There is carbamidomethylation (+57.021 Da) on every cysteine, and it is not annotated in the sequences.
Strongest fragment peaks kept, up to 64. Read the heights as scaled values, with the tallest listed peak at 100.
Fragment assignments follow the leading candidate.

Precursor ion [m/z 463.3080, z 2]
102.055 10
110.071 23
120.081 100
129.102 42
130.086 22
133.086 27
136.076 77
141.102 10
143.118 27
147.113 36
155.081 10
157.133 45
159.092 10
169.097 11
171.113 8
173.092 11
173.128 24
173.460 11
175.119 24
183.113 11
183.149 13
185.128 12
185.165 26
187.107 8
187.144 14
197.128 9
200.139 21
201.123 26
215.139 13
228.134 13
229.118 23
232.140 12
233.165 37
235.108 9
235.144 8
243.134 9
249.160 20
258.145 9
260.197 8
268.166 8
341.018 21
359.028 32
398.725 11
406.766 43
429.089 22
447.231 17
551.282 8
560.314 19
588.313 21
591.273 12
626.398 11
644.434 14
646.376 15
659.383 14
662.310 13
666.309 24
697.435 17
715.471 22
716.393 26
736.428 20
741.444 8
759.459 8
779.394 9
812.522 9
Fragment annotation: y1 147.113, y6 644.434, y7 715.471, y8 812.522, y8^2 406.766, y1-H2O 129.102, y1-NH3 130.086, y4-NH3^2 215.139, a2 183.149
Plausible peptides:
#1 LPAVVTVVK: 90%
PTMs: none
Molecular formula: C44H80N10O11
Share of listed intensity explained: 17%
Bonds covered: 4 of 8
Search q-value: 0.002
Order taken from the database: V4-V8

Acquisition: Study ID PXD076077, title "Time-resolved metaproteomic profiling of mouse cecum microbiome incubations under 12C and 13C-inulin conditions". Protease for the digest: trypsin. Tandem mass spectra were obtained on Orbitrap Fusion by means of HCD fragmentation.